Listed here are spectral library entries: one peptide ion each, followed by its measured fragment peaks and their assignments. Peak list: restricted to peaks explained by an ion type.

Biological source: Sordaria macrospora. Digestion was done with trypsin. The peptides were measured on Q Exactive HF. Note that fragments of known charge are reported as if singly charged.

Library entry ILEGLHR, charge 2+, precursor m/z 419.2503
86.097 100 Imm-L/I;
611.327 38 y5;
199.181 32 a2;
175.119 29 y1;
482.283 20 y4;
724.412 18 y6;
227.176 10 b2;
110.072 8 Imm-H;
593.316 4 y5-H2O;
215.140 4 int LE-CO;
297.162 4 y5-H2O²⁺;
84.045 3 Imm-E-H2O;
243.134 3 int LE;
102.055 3 Imm-E
Chance of being right: 90%

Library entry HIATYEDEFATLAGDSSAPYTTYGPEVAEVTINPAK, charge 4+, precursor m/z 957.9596
1260.556 100 b11-H2O;
1324.714 61 y13;
1278.569 51 b11;
1106.482 48 b9;
1267.692 47 y12;
1373.641 41 b12-H2O;
942.533 35 y9;
1949.985 34 y18;
315.203 26 y3;
1487.777 23 y14;
429.247 20 y4;
643.381 18 y6;
871.494 18 y8;
1588.826 17 y15;
1177.520 16 b10;
742.450 14 y7;
1462.683 12 b13;
1391.653 11 b12;
715.342 11 b6;
344.161 10 int PYT-H2O;
1689.872 10 y16;
1931.970 10 y18-H2O;
542.332 9 y5;
2021.019 9 y19;
362.171 8 int PYT;
1041.601 7 y10
Chance of being right: 99%

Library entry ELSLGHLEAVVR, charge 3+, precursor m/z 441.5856
880.502 100 y8;
686.421 83 y6;
823.479 58 y7;
573.337 57 y5;
195.088 51 int GH;
1080.617 49 y10;
173.129 43 int LS-CO;
215.140 42 a2;
175.119 40 y1;
110.072 28 Imm-H;
444.293 27 y4;
308.172 21 int LGH;
993.590 19 y9;
167.093 18 int GH-CO;
201.124 17 int LS;
225.123 12 b2-H2O;
102.056 12 a1;
274.188 11 y2;
395.206 9 int SLGH;
373.259 7 y3
Chance of being right: 99%

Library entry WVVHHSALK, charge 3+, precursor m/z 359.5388
86.097 100 Imm-L/I;
110.072 55 Imm-H;
129.103 45 y1-H2O;
147.113 32 y1;
84.082 31 Imm-K-NH3;
159.092 25 Imm-W;
130.087 21 y1-NH3;
692.387 19 y6;
260.197 10 y2;
555.328 8 y5;
258.161 7 a2;
237.135 7 int VH;
396.229 5 y7²⁺
Chance of being right: 99%

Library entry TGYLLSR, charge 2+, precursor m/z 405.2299
136.076 100 Imm-Y;
488.320 56 y4;
375.236 43 y3;
74.061 40 a1;
651.383 25 y5;
86.097 25 Imm-L/I;
708.406 22 y6;
159.077 21 b2;
175.120 20 y1;
131.082 19 a2;
322.141 13 b3;
262.151 12 y2;
249.160 10 int YL-CO;
245.124 6 y2-NH3;
193.097 5 int GY-CO;
358.210 4 y3-NH3;
277.155 4 int YL;
221.092 4 int GY;
158.093 3 y1-NH3;
304.130 3 b3-H2O;
201.124 3 int LS
Chance of being right: 99%